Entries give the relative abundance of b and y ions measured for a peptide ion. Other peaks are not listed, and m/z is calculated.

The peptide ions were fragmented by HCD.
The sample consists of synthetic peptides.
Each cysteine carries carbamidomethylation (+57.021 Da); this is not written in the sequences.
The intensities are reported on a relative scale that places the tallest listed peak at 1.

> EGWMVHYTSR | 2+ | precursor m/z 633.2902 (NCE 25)
m=903.382 i=0.072 b7
m=893.430 i=0.378 y7
m=762.389 i=0.513 y6
m=740.318 i=0.121 b6
m=663.321 i=1.000 y5
m=603.260 i=0.108 b5
m=568.769 i=0.243 y9++
m=540.258 i=0.293 y8++
m=526.262 i=0.361 y4
m=504.191 i=0.155 b4
m=447.219 i=0.228 y7++
m=381.698 i=0.048 y6++
m=373.151 i=0.338 b3
m=363.199 i=0.147 y3
m=332.164 i=0.077 y5++
m=262.151 i=0.050 y2
m=175.119 i=0.118 y1

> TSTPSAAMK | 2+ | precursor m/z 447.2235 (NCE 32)
m=792.392 i=0.091 y8
m=747.334 i=0.235 b8
m=705.360 i=0.331 y7
m=604.312 i=1.000 y6
m=545.257 i=0.071 b6
m=507.260 i=0.212 y5
m=420.228 i=0.105 y4
m=353.184 i=0.075 y7++
m=349.190 i=0.124 y3
m=302.660 i=0.404 y6++
m=278.153 i=0.117 y2
m=189.087 i=0.234 b2
m=147.113 i=0.178 y1

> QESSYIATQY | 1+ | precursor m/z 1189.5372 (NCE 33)
m=779.357 i=0.204 b7
m=708.320 i=0.368 b6
m=595.236 i=0.740 b5
m=432.173 i=0.198 b4
m=411.187 i=0.263 y3
m=345.140 i=0.552 b3
m=310.140 i=0.367 y2
m=258.108 i=1.000 b2

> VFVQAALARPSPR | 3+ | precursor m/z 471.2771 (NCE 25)
m=656.878 i=0.305 y12++
m=583.344 i=1.000 y11++
m=533.809 i=0.416 y10++
m=474.271 i=0.002 b4
m=469.780 i=0.143 y9++
m=456.257 i=0.010 y4
m=434.262 i=0.035 y8++
m=398.743 i=0.012 y7++
m=346.213 i=0.018 b3
m=247.144 i=0.159 b2
m=175.119 i=0.002 y1

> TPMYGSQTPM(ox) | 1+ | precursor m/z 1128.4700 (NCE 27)
m=1027.422 i=0.059 y9
m=963.424 i=0.052 b9
m=930.370 i=0.037 y8
m=866.371 i=1.000 b8
m=799.329 i=0.103 y7
m=765.324 i=0.433 b7
m=637.265 i=0.124 b6
m=636.266 i=0.116 y6
m=579.244 i=0.036 y5
m=550.233 i=0.118 b5
m=493.212 i=0.177 b4
m=492.212 i=0.065 y4
m=364.154 i=0.217 y3
m=330.148 i=0.085 b3
m=263.106 i=0.822 y2
m=199.108 i=0.071 b2
m=166.053 i=0.027 y1

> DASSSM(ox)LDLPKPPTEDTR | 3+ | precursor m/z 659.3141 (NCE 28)
m=1268.648 i=0.020 y11
m=1153.621 i=0.062 y10
m=1040.537 i=0.407 y9
m=943.484 i=0.043 y8
m=895.435 i=1.000 y16++
m=851.919 i=0.664 y15++
m=815.389 i=0.765 y7
m=808.403 i=0.565 y14++
m=764.887 i=0.243 y13++
m=718.337 i=0.108 y6
m=691.370 i=0.311 y12++
m=634.828 i=0.340 y11++
m=621.284 i=0.024 y5
m=595.203 i=0.019 b6
m=577.314 i=0.252 y10++
m=520.772 i=0.234 y9++
m=472.246 i=0.017 y8++
m=408.198 i=0.468 y7++
m=391.194 i=0.020 y3
m=276.167 i=0.680 y2
m=274.103 i=0.156 b3
m=187.071 i=0.577 b2
m=175.119 i=0.062 y1

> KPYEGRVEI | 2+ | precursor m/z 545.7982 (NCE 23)
m=962.494 i=1.000 y8
m=865.441 i=0.458 y7
m=702.378 i=0.100 y6
m=573.336 i=0.118 y5
m=518.261 i=0.116 b4
m=481.751 i=0.757 y8++
m=480.251 i=0.185 b8++
m=389.218 i=0.041 b3
m=226.155 i=0.200 b2
m=132.102 i=0.033 y1

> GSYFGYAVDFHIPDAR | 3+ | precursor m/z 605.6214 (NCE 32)
m=1140.580 i=0.112 y10
m=1069.542 i=0.134 y9
m=970.474 i=0.435 y8
m=855.447 i=0.332 y7
m=754.370 i=0.241 y13++
m=708.379 i=0.412 y6
m=680.836 i=0.397 y12++
m=652.325 i=0.232 y11++
m=571.320 i=0.489 y5
m=570.793 i=0.285 y10++
m=535.275 i=0.166 y9++
m=485.741 i=0.105 y8++
m=458.236 i=1.000 y4
m=428.227 i=0.156 y7++
m=354.693 i=0.106 y6++
m=308.124 i=0.122 b3
m=246.156 i=0.564 y2
m=175.119 i=0.173 y1

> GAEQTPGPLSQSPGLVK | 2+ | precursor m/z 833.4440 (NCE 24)
m=1519.775 i=0.011 b16
m=1420.707 i=0.012 b15
m=1179.673 i=1.000 y12
m=1153.548 i=0.029 b12
m=1082.620 i=0.052 y11
m=1066.516 i=0.014 b11
m=1025.599 i=0.072 y10
m=938.458 i=0.008 b10
m=928.546 i=0.006 y9
m=851.426 i=0.026 b9
m=815.462 i=0.070 y8
m=728.430 i=0.029 y7
m=641.289 i=0.038 b7
m=640.864 i=0.003 y13++
m=600.372 i=0.067 y6
m=590.340 i=0.586 y12++
m=584.267 i=0.020 b6
m=541.814 i=0.016 y11++
m=513.340 i=0.107 y5
m=487.215 i=0.385 b5
m=416.287 i=0.006 y4
m=386.167 i=0.005 b4
m=359.265 i=0.005 y3
m=258.108 i=0.036 b3
m=246.181 i=0.040 y2
m=147.113 i=0.038 y1
m=129.066 i=0.011 b2